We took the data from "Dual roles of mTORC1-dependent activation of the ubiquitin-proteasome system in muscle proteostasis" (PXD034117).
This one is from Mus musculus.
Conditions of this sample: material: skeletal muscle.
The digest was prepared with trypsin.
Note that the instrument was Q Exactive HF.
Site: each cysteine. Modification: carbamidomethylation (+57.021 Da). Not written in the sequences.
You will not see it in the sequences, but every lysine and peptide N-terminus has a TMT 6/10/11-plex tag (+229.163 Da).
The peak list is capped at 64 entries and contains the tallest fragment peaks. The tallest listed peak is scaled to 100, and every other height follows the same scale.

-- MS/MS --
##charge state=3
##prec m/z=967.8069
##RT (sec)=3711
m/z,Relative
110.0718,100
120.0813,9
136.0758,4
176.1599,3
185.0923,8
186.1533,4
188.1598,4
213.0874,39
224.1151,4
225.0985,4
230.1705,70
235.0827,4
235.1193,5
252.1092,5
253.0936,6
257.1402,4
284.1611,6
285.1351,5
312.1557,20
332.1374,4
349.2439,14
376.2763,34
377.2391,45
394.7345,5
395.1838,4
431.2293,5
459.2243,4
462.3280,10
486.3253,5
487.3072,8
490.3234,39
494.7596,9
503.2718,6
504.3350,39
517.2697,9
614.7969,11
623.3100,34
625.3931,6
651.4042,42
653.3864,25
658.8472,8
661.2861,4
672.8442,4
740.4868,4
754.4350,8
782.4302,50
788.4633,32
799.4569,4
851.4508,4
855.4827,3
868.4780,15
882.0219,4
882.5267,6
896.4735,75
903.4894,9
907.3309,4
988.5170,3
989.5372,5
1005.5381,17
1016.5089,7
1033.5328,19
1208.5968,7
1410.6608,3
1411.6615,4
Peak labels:
376.2763: y1+ +K
504.3350: y2+ +Q
651.4042: y3+ +F
788.4633: y4+ +H
394.7345: y4++
903.4894: y5+ +D
1208.5968: y8+ +SSM
1410.6608: y10+ +SD
377.2391: b1+ +F
490.3234: b2+ +I
653.3864: b3+ +Y
782.4302: b4+ +E
896.4735: b5+ +N
1033.5328: b6+ +H
517.2697: b6++
623.3100: b8++ +PD
672.8442: b9++ +V
486.3253: y2-H2O+
487.3072: y2-NH3+
1016.5089: b6-NH3+
614.7969: b8-NH3++
349.2439: a1+
462.3280: a2+
625.3931: a3+
754.4350: a4+
868.4780: a5+
1005.5381: a6+
185.0923: PD-CO internal
213.0874: PD internal
224.1151: NH-CO internal
225.0985: DH-CO internal
235.1193: HP internal
252.1092: NH internal
253.0936: DH internal
257.1402: HF-CO internal
285.1351: HF internal
312.1557: PDV internal
459.2243: PDVF internal
661.2861: PDVFSD internal
110.0718: H immonium
120.0813: F immonium
136.0758: Y immonium
230.1705: tag ion
1411.6615: y10+ isotope
Likeliest peptide: FIYENHPDVFSDSSMDHFQK
Estimated probability: 99%
Mods: only the fixed ones; Elemental formula: C126[13C]8H191N29[15N]2O39S; Theoretical neutral mass: 2900.3845 Da; Mass error: +4.9 ppm; Share of listed intensity explained: 90%; Cleavages seen: 15 of 19; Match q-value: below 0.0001